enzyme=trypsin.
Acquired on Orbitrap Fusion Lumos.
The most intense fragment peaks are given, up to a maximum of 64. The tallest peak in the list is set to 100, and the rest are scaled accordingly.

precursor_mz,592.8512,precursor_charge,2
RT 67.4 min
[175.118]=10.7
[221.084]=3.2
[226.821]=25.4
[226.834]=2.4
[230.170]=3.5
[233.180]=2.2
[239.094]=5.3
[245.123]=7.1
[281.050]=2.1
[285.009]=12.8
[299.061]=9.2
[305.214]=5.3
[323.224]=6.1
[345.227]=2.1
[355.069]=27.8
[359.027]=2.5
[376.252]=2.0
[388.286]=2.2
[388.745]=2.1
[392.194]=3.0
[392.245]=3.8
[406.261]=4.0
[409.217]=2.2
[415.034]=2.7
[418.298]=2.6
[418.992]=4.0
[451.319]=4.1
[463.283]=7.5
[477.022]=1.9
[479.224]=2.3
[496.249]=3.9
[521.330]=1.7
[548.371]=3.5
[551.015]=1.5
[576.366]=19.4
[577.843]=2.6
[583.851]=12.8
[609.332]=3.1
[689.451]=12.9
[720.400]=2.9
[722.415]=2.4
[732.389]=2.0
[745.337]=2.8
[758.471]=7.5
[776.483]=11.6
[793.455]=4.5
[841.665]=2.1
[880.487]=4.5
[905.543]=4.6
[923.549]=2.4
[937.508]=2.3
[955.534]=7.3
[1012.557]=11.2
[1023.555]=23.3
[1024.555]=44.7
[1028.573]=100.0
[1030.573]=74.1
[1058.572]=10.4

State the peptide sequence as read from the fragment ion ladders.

Neutral mass 1183.688 Da (precursor m/z 592.8512, 2+).

y ions read from the C-terminal end; the starting point is water plus a proton (19.018):
y1 175.118: +156.100 = R
y3 409.217: +234.099 = a gap, perhaps A + Y, or F + S, or H + P
y4 496.249: +87.032 = S
y5 609.332: +113.083 = L/I
y6 722.415: +113.083 = L/I
y7 793.455: +71.040 = A
Final y -> MH+: 391.24 = S with the terminal +304.21

Start at 1.007 (a proton) and follow the b series from the N-terminus:
b1 392.245: +391.238 = S with the terminal +304.21
b2 463.283: +71.038 = A
b3 576.366: +113.083 = L/I
b4 689.451: +113.085 = L/I
b5 776.483: +87.032 = S
b6 923.549: +147.066 = F
MH+ minus water minus the last b ion: 243.14 = a gap, perhaps R + S

Given the precursor mass, the b ion at 923.549 and the y ion at 175.118 break bonds that are 87.04 apart: S

(+304.21)-SALLSFSR, calculated mass 1183.689 Da, is the peptide that was matched. The steps do not tell L from I, so the letters chosen there are not shown by the ladders.

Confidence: almost certain, 99%
Assigned peaks:
b3 576.37
b4 689.45
prec-18^2 583.85
b5 776.48
y1 175.12
b2 463.28
b5-18 758.47
y2-17 245.12
whole tag 305.21
b6-18 905.54
y7 793.46
y4 496.25
b1 392.25
a3 548.37
y5 609.33
y3-17 392.19
y6 722.42
b6 923.55
y4-17 479.22
y3 409.22